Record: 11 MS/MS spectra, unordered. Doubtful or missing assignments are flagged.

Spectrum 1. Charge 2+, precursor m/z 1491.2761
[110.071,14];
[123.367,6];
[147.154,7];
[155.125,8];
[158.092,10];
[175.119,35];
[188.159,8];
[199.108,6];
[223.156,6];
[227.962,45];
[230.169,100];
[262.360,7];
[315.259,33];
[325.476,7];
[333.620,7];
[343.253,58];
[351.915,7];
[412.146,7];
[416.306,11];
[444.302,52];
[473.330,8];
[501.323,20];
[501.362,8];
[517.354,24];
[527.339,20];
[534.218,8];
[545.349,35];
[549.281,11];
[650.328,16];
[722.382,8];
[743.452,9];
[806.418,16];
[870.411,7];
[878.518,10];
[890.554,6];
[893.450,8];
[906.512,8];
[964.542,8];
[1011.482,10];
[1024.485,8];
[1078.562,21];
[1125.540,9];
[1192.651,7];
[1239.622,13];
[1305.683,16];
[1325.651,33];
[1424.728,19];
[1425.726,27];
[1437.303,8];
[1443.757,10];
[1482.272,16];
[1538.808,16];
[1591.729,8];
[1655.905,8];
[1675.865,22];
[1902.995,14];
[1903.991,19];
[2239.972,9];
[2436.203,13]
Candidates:
- [TMT6plex]-LTTPTYGDLNHLVSLTMSGVTTC[Carbamidomethyl]LR selected as M+2 (confidence 0.70)
- [TMT6plex]-LTTPTYGDLN[Deamidated]HLVSLTMSGVTTC[Carbamidomethyl]LR selected as M+1 (confidence 0.25)
A deamidated peptide is hard to tell from a heavier isotope of the unmodified one.
Annotated peaks (first sequence): 175.119 [y1], 549.281 [y4], 650.328 [y5], 806.418 [y7], 893.450 [y8], 1024.485 [y9], 1125.540 [y10], 1325.651 [y12], 1424.728 [y13], 343.253 [b1], 444.302 [b2], 545.349 [b3], 743.452 [b5], 906.512 [b6], 1078.562 [b8], 1305.683 [b10], 158.092 [y1-NH3], 527.339 [b3-H2O], 1425.726 [b11-NH3], 1538.808 [b12-NH3], 315.259 [a1], 416.306 [a2], 517.354 [a3], 878.518 [a6], 199.108 [int(TP)], 534.218 [int(PTYGD)], 110.071 [immonium H], 230.169 [whole tag]

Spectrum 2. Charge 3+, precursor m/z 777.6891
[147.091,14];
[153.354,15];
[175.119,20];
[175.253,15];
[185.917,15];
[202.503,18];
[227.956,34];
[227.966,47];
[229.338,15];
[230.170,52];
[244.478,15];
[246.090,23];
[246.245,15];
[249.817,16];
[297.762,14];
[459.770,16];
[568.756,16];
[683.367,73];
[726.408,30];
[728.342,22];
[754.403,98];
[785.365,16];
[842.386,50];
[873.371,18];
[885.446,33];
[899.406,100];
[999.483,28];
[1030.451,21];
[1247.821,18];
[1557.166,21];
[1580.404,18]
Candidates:
- [TMT6plex]-PGGGAGGAMNSTNMGGGGGGGGGGGPR (confidence 0.90)
Molecular formula: C87[13C]4H148N33[15N]O34S2; Calculated monoisotopic mass: 2330.0443 Da; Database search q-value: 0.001; Order taken from the database: P1-G7, S11-N13, G18-P26
Annotated peaks: 175.119 [y1], 728.342 [y10], 785.365 [y11], 842.386 [y12], 899.406 [y13], 1030.451 [y14], 683.367 [b7], 754.403 [b8], 885.446 [b9], 999.483 [b10], 726.408 [a8], 246.090 [int(MN)], 230.170 [whole tag]

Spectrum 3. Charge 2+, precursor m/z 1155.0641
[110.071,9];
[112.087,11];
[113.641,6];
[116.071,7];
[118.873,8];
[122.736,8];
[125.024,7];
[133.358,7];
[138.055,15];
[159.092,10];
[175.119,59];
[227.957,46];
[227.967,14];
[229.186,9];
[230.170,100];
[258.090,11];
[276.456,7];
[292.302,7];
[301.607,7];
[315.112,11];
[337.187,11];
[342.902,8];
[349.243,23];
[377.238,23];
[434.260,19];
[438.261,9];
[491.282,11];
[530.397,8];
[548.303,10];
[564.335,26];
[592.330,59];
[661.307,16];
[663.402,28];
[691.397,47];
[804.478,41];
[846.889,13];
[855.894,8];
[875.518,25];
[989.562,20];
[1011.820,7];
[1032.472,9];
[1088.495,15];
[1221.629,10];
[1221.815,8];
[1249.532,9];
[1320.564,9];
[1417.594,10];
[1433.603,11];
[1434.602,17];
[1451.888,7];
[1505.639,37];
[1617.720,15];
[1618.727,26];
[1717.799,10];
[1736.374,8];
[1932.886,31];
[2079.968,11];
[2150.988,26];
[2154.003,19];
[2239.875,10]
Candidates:
- [TMT6plex]-FGGTVLANAC[Carbamidomethyl]GPC[Carbamidomethyl]IGQWDR selected as M+1 (confidence 0.99)
Molecular formula: C97[13C]4H155N28[15N]O29S2; Calculated monoisotopic mass: 2307.1091 Da; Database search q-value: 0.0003; Order taken from the database: A9-C10, G11-I14, G15-D18
Annotated peaks: 175.119 [y1], 661.307 [y5], 1088.495 [y9], 1433.603 [y12], 1617.720 [y14], 377.238 [b1], 434.260 [b2], 491.282 [b3], 592.330 [b4], 691.397 [b5], 804.478 [b6], 875.518 [b7], 989.562 [b8], 349.243 [a1], 564.335 [a4], 663.402 [a5], 315.112 [int(C[Carbamidomethyl]GP)], 112.087 [immonium R-NH3], 159.092 [immonium W], 230.170 [whole tag], 1434.602 [y12 M+1], 1618.727 [y14 M+1]

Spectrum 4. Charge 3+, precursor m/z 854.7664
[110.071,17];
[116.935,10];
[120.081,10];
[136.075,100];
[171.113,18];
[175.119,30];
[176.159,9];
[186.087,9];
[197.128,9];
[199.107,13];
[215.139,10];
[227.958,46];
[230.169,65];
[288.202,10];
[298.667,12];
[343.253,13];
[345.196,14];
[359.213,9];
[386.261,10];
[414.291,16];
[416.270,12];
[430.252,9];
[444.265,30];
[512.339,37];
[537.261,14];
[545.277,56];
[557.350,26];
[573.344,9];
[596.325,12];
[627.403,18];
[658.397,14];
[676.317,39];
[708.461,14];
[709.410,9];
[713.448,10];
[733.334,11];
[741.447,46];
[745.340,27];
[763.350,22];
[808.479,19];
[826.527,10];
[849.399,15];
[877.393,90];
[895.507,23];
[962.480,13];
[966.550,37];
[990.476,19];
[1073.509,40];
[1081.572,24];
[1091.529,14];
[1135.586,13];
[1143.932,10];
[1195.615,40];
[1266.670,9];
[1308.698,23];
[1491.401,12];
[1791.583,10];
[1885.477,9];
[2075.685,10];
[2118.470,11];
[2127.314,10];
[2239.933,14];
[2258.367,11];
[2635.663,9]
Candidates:
- [TMT6plex]-AEDMSNLTYLNDASVLH[Carbamidomethyl]NLR (confidence 0.75)
Annotated peaks: 175.119 [y1], 288.202 [y2], 596.325 [y4], 298.667 [y4(2+)], 709.410 [y5], 808.479 [y6], 895.507 [y7], 966.550 [y8], 1081.572 [y9], 1195.615 [y10], 1308.698 [y11], 430.252 [b2], 545.277 [b3], 676.317 [b4], 763.350 [b5], 877.393 [b6], 990.476 [b7], 1091.529 [b8], 745.340 [b5-H2O], 1073.509 [b8-H2O], 849.399 [a6], 962.480 [a7], 197.128 [int(LT-H2O)], 215.139 [int(LT)], 110.071 [immonium H], 136.075 [immonium Y], 230.169 [whole tag]

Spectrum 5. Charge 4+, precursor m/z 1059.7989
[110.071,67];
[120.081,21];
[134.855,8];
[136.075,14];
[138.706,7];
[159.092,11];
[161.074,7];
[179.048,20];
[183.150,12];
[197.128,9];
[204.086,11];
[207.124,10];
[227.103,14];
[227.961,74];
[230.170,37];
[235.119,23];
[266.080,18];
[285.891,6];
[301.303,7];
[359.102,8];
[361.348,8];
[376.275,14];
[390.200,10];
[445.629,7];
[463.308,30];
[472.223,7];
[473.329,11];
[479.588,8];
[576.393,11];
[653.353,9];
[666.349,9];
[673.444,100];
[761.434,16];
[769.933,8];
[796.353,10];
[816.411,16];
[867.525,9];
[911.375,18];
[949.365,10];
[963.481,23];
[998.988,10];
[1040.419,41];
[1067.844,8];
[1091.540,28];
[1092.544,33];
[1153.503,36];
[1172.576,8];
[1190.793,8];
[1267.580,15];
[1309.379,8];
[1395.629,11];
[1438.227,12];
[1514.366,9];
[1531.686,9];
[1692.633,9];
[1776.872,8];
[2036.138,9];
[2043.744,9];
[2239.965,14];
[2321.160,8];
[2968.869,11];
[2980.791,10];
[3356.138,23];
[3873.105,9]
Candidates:
- [TMT6plex]-NC[Carbamidomethyl]EYDELIEINLDTLEPHVNGPFTPDLGHPISK[TMT6plex] selected as M+1 (confidence 0.65)
- [TMT6plex]-NC[Carbamidomethyl]EYDELIEINLDTLEPHVN[Deamidated]GPFTPDLGHPISK[TMT6plex] (confidence 0.20)
A deamidated peptide is hard to tell from a heavier isotope of the unmodified one.
Annotated peaks (first sequence): 376.275 [y1], 463.308 [y2], 576.393 [y3], 673.444 [y4], 867.525 [y6], 796.353 [b4], 911.375 [b5], 1040.419 [b6], 1153.503 [b7], 1395.629 [b9], 110.071 [immonium H], 120.081 [immonium F], 136.075 [immonium Y], 230.170 [whole tag]

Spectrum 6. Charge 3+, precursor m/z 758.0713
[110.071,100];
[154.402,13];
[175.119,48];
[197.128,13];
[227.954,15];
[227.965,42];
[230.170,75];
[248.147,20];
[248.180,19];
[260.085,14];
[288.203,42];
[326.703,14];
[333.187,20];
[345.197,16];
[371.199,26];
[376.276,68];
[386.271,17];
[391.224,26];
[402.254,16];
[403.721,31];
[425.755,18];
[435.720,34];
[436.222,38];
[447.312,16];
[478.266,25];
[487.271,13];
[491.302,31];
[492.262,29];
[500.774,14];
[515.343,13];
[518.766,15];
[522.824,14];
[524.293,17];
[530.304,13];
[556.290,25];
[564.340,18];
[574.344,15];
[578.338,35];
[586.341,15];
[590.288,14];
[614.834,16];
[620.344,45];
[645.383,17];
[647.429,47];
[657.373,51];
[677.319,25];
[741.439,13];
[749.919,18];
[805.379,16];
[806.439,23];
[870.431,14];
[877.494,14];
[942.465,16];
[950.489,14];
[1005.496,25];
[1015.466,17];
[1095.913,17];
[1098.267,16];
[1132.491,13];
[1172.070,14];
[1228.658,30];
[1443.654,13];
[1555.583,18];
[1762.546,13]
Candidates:
- [TMT6plex]-AH[Carbamidomethyl]VM[Oxidation]EIQLNGGSIEDK[TMT6plex] (confidence 0.75)
Annotated peaks: 376.276 [y1], 491.302 [y2], 620.344 [y3], 248.147 [b2(2+)], 371.199 [b4(2+)], 870.431 [b5], 435.720 [b5(2+)], 492.262 [b6(2+)], 556.290 [b7(2+)], 806.439 [b5-CH4SO], 110.071 [immonium H], 230.170 [whole tag]

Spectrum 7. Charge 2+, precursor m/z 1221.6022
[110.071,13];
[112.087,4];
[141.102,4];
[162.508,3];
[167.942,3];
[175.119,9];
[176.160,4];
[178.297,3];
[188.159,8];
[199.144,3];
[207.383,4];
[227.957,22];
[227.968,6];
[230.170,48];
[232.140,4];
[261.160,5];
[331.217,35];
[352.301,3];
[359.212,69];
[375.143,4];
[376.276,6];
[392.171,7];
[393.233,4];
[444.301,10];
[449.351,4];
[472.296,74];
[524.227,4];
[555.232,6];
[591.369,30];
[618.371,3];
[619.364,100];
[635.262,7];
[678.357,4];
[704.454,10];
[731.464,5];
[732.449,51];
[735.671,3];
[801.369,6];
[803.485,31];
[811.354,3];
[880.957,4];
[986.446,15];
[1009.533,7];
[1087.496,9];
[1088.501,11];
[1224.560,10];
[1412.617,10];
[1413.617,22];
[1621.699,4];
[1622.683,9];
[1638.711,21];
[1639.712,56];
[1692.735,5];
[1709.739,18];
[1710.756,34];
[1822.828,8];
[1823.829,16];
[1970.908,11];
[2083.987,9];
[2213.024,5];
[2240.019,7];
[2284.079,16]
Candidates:
- [TMT6plex]-ELFIAPEGMHTGQFVYC[Carbamidomethyl]GR selected as M+1 (confidence 0.99)
Molecular formula: C107[13C]4H166N27[15N]O30S2; Calculated monoisotopic mass: 2440.1871 Da; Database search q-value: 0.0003; Order taken from the database: P6-E7, G8-M9, G12-Q13, F14-V15
Annotated peaks: 175.119 [y1], 232.140 [y2], 392.171 [y3], 555.232 [y4], 801.369 [y6], 986.446 [y8], 1087.496 [y9], 1224.560 [y10], 1412.617 [y12], 1638.711 [y14], 1709.739 [y15], 1822.828 [y16], 359.212 [b1], 472.296 [b2], 619.364 [b3], 732.449 [b4], 803.485 [b5], 375.143 [y3-NH3], 1621.699 [y14-NH3], 811.354 [y14-NH3(2+)], 1692.735 [y15-NH3], 331.217 [a1], 444.301 [a2], 591.369 [a3], 704.454 [a4], 261.160 [int(LF)], 110.071 [immonium H], 112.087 [immonium R-NH3], 230.170 [whole tag], 1088.501 [y9 M+1], 1413.617 [y12 M+1], 1639.712 [y14 M+1], 1710.756 [y15 M+1], 1823.829 [y16 M+1]

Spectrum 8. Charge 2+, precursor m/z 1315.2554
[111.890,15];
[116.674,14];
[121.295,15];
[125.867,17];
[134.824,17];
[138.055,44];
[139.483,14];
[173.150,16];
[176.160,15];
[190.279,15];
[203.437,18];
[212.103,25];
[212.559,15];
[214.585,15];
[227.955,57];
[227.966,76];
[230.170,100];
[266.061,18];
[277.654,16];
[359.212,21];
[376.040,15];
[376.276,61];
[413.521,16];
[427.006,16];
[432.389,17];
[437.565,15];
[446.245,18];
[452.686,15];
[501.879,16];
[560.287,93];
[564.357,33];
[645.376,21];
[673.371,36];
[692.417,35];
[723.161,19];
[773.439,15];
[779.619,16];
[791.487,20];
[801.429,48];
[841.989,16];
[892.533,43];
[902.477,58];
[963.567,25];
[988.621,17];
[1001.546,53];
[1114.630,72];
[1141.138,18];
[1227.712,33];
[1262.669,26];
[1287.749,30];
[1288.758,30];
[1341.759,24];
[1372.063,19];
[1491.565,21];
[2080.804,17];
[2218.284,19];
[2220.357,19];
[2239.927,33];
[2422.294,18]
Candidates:
- [TMT6plex]-ESNIQTVLINPNIATVQTSK[TMT6plex] selected as M+1 (confidence 0.99)
Molecular formula: C109[13C]8H200N28[15N]2O37; Calculated monoisotopic mass: 2627.4900 Da; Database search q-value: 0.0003; Order taken from the database: P11-I13, T18-S19
Annotated peaks: 376.276 [y1], 564.357 [y3], 692.417 [y4], 791.487 [y5], 892.533 [y6], 963.567 [y7], 1287.749 [y10], 359.212 [b1], 446.245 [b2], 560.287 [b3], 673.371 [b4], 801.429 [b5], 902.477 [b6], 1001.546 [b7], 1114.630 [b8], 1227.712 [b9], 1341.759 [b10], 645.376 [a4], 773.439 [a5], 212.103 [int(NP)], 230.170 [whole tag], 1288.758 [y10 M+1]

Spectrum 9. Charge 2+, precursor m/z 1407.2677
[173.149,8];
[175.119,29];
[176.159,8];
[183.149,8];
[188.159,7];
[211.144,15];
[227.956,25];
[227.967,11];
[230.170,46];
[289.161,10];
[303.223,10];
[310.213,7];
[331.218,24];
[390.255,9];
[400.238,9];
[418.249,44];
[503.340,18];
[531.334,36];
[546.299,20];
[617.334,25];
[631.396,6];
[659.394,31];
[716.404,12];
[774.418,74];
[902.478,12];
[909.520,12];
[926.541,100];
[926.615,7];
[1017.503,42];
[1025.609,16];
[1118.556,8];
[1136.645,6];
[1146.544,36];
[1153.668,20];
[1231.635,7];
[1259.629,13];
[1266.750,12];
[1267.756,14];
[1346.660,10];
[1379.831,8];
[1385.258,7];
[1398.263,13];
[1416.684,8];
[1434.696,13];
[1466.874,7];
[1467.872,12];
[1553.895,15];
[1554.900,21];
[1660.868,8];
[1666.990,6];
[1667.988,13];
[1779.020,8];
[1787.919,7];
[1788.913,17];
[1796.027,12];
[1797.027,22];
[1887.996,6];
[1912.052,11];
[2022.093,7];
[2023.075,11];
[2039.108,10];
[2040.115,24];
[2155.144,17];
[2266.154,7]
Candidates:
- [TMT6plex]-TSIQDQDELSSLLQVPLVAGTVNR selected as M+1 (confidence 0.99)
Molecular formula: C118[13C]4H207N32[15N]O42; Calculated monoisotopic mass: 2811.5181 Da; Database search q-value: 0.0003; Order taken from the database: P16-L17, G20-V22
Annotated peaks: 175.119 [y1], 289.161 [y2], 546.299 [y5], 617.334 [y6], 716.404 [y7], 926.541 [y9], 1025.609 [y10], 1153.668 [y11], 1266.750 [y12], 1379.831 [y13], 1466.874 [y14], 1553.895 [y15], 1666.990 [y16], 1796.027 [y17], 2039.108 [y19], 331.218 [b1], 418.249 [b2], 531.334 [b3], 659.394 [b4], 774.418 [b5], 902.478 [b6], 1017.503 [b7], 1146.544 [b8], 1259.629 [b9], 1346.660 [b10], 1787.919 [b14], 909.520 [y9-NH3], 1136.645 [y11-NH3], 2022.093 [y19-NH3], 400.238 [b2-H2O], 303.223 [a1], 390.255 [a2], 503.340 [a3], 631.396 [a4], 1118.556 [a8], 1231.635 [a9], 1398.263 [p-NH3(2+)], 183.149 [int(PL-CO)], 211.144 [int(PL)], 310.213 [int(VPL)], 230.170 [whole tag], 1267.756 [y12 M+1], 1467.872 [y14 M+1], 1554.900 [y15 M+1], 1667.988 [y16 M+1], 1788.913 [b14 M+1], 1797.027 [y17 M+1], 2040.115 [y19 M+1]

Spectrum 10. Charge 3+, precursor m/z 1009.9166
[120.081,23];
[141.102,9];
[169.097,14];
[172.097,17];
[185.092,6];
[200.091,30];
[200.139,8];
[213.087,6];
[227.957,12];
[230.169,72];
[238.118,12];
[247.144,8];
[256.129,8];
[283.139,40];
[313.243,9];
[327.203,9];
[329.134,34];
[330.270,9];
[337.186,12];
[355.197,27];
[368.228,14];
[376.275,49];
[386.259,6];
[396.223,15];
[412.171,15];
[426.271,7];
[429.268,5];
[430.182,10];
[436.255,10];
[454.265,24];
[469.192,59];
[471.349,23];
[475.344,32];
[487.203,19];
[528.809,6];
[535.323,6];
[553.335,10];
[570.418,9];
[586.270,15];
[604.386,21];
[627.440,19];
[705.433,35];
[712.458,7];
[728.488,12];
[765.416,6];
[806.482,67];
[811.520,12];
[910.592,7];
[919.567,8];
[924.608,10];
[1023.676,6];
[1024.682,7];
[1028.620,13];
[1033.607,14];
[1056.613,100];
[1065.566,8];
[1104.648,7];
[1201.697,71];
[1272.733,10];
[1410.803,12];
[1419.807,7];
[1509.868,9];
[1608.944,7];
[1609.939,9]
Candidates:
- [TMT6plex]-VETGVLK[Succinyl]PGTVVVFAPANITTEVK[TMT6plex] (confidence 0.90)
Molecular formula: C133[13C]8H233N29[15N]2O41; Calculated monoisotopic mass: 3026.7309 Da; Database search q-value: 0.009; Order taken from the database: V1-K7, P8-V11
Annotated peaks: 376.275 [y1], 475.344 [y2], 604.386 [y3], 705.433 [y4], 806.482 [y5], 919.567 [y6], 1033.607 [y7], 1104.648 [y8], 1201.697 [y9], 1272.733 [y10], 1419.807 [y11], 1056.613 [b7], 528.809 [b7(2+)], 1410.803 [b11], 1509.868 [b12], 1608.944 [b13], 1028.620 [a7], 141.102 [int(AP-CO)], 169.097 [int(AP)], 238.118 [int(PGT-H2O)], 247.144 [int(VF)], 256.129 [int(PGT)], 283.139 [int(PAN)], 355.197 [int(PGTV)], 396.223 [int(PANI)], 454.265 [int(PGTVV)], 553.335 [int(PGTVVV)], 120.081 [immonium F], 230.169 [whole tag], 1609.939 [b13 M+1]

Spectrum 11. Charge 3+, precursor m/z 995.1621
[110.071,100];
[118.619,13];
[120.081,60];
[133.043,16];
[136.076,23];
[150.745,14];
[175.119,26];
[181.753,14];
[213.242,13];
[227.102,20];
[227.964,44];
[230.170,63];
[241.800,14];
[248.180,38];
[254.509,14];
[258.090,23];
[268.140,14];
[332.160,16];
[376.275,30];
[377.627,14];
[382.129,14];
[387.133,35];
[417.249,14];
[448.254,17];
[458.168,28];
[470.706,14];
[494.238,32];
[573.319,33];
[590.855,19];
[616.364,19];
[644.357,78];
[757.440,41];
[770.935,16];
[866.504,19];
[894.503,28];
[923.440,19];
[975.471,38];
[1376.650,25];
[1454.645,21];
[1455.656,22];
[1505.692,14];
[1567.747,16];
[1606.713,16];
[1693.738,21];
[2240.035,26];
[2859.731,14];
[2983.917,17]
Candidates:
- [TMT6plex]-SGAQAIHPGYGFLSESVEFAELC[Carbamidomethyl]QR selected as M+1 (confidence 0.90)
Molecular formula: C129[13C]4H201N34[15N]O41S; Calculated monoisotopic mass: 2981.4544 Da; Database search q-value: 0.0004; Order taken from the database: S1-Q4, P8-F12, S14-E18, F19-Q24
Annotated peaks: 175.119 [y1], 923.440 [y7], 1454.645 [y12], 1567.747 [y13], 573.319 [b4], 644.357 [b5], 757.440 [b6], 894.503 [b7], 616.364 [a5], 866.504 [a7], 110.071 [immonium H], 120.081 [immonium F], 133.043 [immonium C(cam)], 136.076 [immonium Y], 230.170 [whole tag], 1455.656 [y12 M+1]

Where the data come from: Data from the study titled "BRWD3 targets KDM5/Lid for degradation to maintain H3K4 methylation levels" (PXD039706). Species: Drosophila melanogaster. 18-24 h embryos lysed in NP40 buffer; anti-HA magnetic bead IP; methanol/chloroform precipitation, trypsin digestion, TMT10plex labelling, pooled; MudPIT (C18/SCX) nanoLC-MS/MS with data-dependent HCD on Orbitrap. Recorded for this sample: material: embryos; time: 18-24 h after egg laying; extract: anti-HA immunoprecipitation; mixed conditions: BRWD3-HA IP and Oregon-R control IP, 3 replicates each. Digestion protease: trypsin. Setup: Orbitrap Fusion, HCD.